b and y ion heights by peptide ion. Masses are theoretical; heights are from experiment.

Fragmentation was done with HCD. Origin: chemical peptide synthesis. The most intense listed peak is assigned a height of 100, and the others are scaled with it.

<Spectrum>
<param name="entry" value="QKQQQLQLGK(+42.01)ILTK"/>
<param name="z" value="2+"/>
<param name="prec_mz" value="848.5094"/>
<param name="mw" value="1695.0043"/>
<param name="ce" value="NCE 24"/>
<mz>147.113 248.160 257.161 361.245 385.219 474.329 513.278 611.849 668.391 701.456 724.933 754.421 775.457 784.480 814.540 882.479 942.598 995.563 1055.682 1183.741 1222.690 1311.799 1335.774 1439.858</mz>
<rel_int>9.0 58.0 11.0 79.0 46.0 55.0 10.0 12.0 11.0 100.0 28.0 12.0 44.0 52.0 81.0 13.0 89.0 15.0 79.0 46.0 17.0 64.0 17.0 97.0</rel_int>
<label>"y1" "y2" "b2" "y3" "b3" "y4" "b4" "b10^2" "b11^2" "y6" "b12^2" "b6" "b13^2" "y13^2" "y7" "b7" "y8" "b8" "y9" "y10" "b10" "y11" "b11" "y12"</label>
</Spectrum>

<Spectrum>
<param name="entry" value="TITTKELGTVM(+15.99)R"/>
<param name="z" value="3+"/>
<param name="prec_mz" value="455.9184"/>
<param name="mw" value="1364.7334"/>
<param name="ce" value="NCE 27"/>
<mz>175.119 215.139 316.187 322.154 421.223 475.260 522.270 525.784 576.308 579.292 632.850 674.372 692.376 821.419 949.514</mz>
<rel_int>1.0 17.0 1.0 3.0 4.0 21.0 5.0 11.0 100.0 23.0 4.0 3.0 15.0 15.0 5.0</rel_int>
<label>"y1" "b2" "b3" "y2" "y3" "y8^2" "y4" "y9^2" "y10^2" "y5" "y11^2" "b6" "y6" "y7" "y8"</label>
</Spectrum>

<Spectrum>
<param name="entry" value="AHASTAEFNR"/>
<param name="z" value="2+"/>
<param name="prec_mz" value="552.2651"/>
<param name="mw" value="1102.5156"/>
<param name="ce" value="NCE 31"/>
<mz>175.119 209.103 280.140 367.172 436.230 516.747 565.273 636.310 668.300 737.358 824.390 895.427</mz>
<rel_int>5.0 85.0 28.0 3.0 5.0 35.0 6.0 10.0 2.0 10.0 41.0 100.0</rel_int>
<label>"y1" "b2" "b3" "b4" "y3" "y9^2" "y4" "y5" "b7" "y6" "y7" "y8"</label>
</Spectrum>

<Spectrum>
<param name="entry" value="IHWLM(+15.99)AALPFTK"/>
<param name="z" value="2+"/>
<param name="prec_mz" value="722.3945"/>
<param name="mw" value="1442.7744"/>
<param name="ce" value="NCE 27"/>
<mz>147.113 248.160 251.150 437.230 492.282 550.314 597.323 605.366 665.852 676.403 697.349 747.440 768.386 839.423 894.475 952.507 1007.559 1193.639 1196.629</mz>
<rel_int>8.0 14.0 100.0 40.0 58.0 5.0 3.0 9.0 49.0 5.0 5.0 9.0 5.0 16.0 18.0 26.0 27.0 80.0 3.0</rel_int>
<label>"y1" "y2" "b2" "b3" "y4" "b4" "y10^2" "y5" "y11^2" "y6" "b5" "y7" "b6" "b7" "y8" "b8" "y9" "y10" "b10"</label>
</Spectrum>

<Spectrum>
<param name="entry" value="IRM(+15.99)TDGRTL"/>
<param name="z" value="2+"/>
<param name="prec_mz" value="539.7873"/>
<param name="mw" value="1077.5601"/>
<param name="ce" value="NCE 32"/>
<mz>132.102 233.150 423.716 446.272 474.240 483.245 518.276 561.299 633.302 662.347</mz>
<rel_int>6.7 13.3 13.3 80.0 13.3 100.0 3.3 10.0 40.0 6.7</rel_int>
<label>"y1" "y2" "b7^2" "y4" "b8^2" "y8^2" "b4" "y5" "b5" "y6"</label>
</Spectrum>

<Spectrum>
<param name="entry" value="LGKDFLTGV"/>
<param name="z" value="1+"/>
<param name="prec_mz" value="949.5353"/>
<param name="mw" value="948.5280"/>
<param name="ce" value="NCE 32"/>
<mz>171.113 175.108 276.155 299.208 389.239 414.235 536.308 561.303 651.335 674.387 775.435 779.430 832.456 836.451</mz>
<rel_int>3.0 2.0 13.0 19.0 2.0 76.0 3.0 100.0 2.0 92.0 41.0 12.0 16.0 7.0</rel_int>
<label>"b2" "y2" "y3" "b3" "y4" "b4" "y5" "b5" "y6" "b6" "b7" "y7" "b8" "y8"</label>
</Spectrum>

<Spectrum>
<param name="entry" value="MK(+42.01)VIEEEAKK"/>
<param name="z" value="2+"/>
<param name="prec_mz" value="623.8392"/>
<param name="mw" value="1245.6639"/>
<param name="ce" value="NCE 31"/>
<mz>147.113 275.208 302.153 346.245 401.222 475.287 514.306 558.319 604.330 643.348 733.373 772.391 846.457 901.434 945.525 1115.631</mz>
<rel_int>7.0 9.0 90.0 11.0 39.0 7.0 4.0 23.0 12.0 3.0 28.0 1.0 68.0 2.0 100.0 11.0</rel_int>
<label>"y1" "y2" "b2" "y3" "b3" "y4" "b4" "y9^2" "y5" "b5" "y6" "b6" "y7" "b7" "y8" "y9"</label>
</Spectrum>

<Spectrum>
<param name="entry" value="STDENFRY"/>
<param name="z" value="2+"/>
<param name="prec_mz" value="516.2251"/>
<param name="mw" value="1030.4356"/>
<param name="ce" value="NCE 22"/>
<mz>182.081 189.087 304.114 338.182 422.185 425.688 433.157 472.709 485.251 547.199 599.294 728.336 843.363 850.369 944.411</mz>
<rel_int>10.0 35.0 7.0 7.0 6.0 4.0 5.0 13.0 10.0 2.0 20.0 22.0 100.0 6.0 3.0</rel_int>
<label>"y1" "b2" "b3" "y2" "y6^2" "b7^2" "b4" "y7^2" "y3" "b5" "y4" "y5" "y6" "b7" "y7"</label>
</Spectrum>

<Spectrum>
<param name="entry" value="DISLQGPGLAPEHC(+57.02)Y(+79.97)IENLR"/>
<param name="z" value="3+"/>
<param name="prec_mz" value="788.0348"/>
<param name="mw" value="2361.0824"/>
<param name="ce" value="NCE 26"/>
<mz>229.118 316.150 429.234 444.205 557.293 614.314 705.797 741.316 797.858 826.369 874.895 903.406 967.435 1023.977 1067.493 1410.587</mz>
<rel_int>12.0 12.0 2.0 1.0 4.0 2.0 23.0 19.0 4.0 10.0 42.0 100.0 5.0 11.0 26.0 7.0</rel_int>
<label>"b2" "b3" "b4" "y6^2" "b5" "b6" "y10^2" "y11^2" "y12^2" "y13^2" "y14^2" "y15^2" "y16^2" "y17^2" "y18^2" "y10"</label>
</Spectrum>

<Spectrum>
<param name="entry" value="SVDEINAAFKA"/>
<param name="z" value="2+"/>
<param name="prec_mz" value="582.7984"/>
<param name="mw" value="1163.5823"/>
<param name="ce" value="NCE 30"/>
<mz>187.108 218.150 302.135 365.218 431.177 436.255 507.293 544.261 621.336 729.341 734.420 863.462 978.489</mz>
<rel_int>60.0 21.0 22.0 15.0 15.0 12.0 10.0 3.0 29.0 2.0 21.0 16.0 100.0</rel_int>
<label>"b2" "y2" "b3" "y3" "b4" "y4" "y5" "b5" "y6" "b7" "y7" "y8" "y9"</label>
</Spectrum>

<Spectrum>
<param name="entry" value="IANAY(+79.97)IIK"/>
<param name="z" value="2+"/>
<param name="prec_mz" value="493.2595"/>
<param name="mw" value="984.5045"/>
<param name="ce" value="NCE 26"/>
<mz>147.113 185.128 260.197 299.171 370.208 373.281 401.199 436.717 613.238 616.311 687.348 726.322 801.391 839.406 872.428</mz>
<rel_int>8.0 44.0 4.0 7.0 2.0 4.0 7.0 5.0 5.0 15.0 21.0 5.0 100.0 1.0 68.0</rel_int>
<label>"y1" "b2" "y2" "b3" "b4" "y3" "y6^2" "y7^2" "b5" "y4" "y5" "b6" "y6" "b7" "y7"</label>
</Spectrum>

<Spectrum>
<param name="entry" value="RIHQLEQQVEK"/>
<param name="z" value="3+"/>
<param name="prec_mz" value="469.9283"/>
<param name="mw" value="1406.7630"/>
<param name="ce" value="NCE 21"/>
<mz>147.113 204.129 268.159 276.155 324.701 375.224 389.222 407.251 437.237 453.251 501.267 503.282 517.281 535.310 566.815 569.796 631.341 648.394 760.384 777.437 873.468 1001.526</mz>
<rel_int>26.0 13.0 96.0 15.0 62.0 23.0 81.0 79.0 10.0 25.0 30.0 26.0 58.0 30.0 34.0 10.0 100.0 6.0 80.0 5.0 59.0 3.0</rel_int>
<label>"y1" "b3^2" "b4^2" "y2" "b5^2" "y3" "b6^2" "b3" "y7^2" "b7^2" "y8^2" "y4" "b8^2" "b4" "b9^2" "y9^2" "y5" "b5" "y6" "b6" "y7" "y8"</label>
</Spectrum>